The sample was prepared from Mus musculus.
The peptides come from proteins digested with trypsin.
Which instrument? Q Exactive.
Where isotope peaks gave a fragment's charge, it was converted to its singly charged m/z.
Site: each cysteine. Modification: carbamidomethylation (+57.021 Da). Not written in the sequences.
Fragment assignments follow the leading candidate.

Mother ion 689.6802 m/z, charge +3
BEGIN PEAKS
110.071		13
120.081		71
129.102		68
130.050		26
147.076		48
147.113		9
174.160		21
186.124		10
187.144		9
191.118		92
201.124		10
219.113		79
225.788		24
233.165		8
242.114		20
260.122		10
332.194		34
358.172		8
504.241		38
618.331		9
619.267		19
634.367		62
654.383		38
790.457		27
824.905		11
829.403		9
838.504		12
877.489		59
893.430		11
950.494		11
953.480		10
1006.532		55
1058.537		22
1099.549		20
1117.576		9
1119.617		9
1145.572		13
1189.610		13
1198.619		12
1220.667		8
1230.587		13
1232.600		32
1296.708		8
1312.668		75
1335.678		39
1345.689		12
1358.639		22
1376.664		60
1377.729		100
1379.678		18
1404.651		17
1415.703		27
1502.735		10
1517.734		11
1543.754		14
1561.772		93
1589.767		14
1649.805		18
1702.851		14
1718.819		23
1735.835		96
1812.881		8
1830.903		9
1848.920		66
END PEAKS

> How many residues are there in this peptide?
Residue count: 19.

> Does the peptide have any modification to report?
Yes; deamidation on N14 and deamidation on N16.

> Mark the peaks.
y1 at 147.076 | y5 at 504.241 | y6 at 619.267 | y8 at 829.403 | y10 at 1099.549 | y11 at 1198.619 | y14 at 1561.772 | y15 2+ at 824.905 | y17 at 1848.920 | b2 at 219.113 | b3 at 332.194 | b12 at 1335.678 | b16 at 1735.835 | y1-NH3 at 130.050 | y14-H2O at 1543.754 | y17-H2O at 1830.903 | b16-NH3 at 1718.819 | a2 at 191.118 | internal GK at 186.124 | internal LS at 201.124 | internal GN(deam)GK at 358.172 | imm(H) at 110.071 | imm(F) at 120.081

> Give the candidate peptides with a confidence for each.
* AFLSSPEHVNRPIN(deam)GN(deam)GKQ 0.98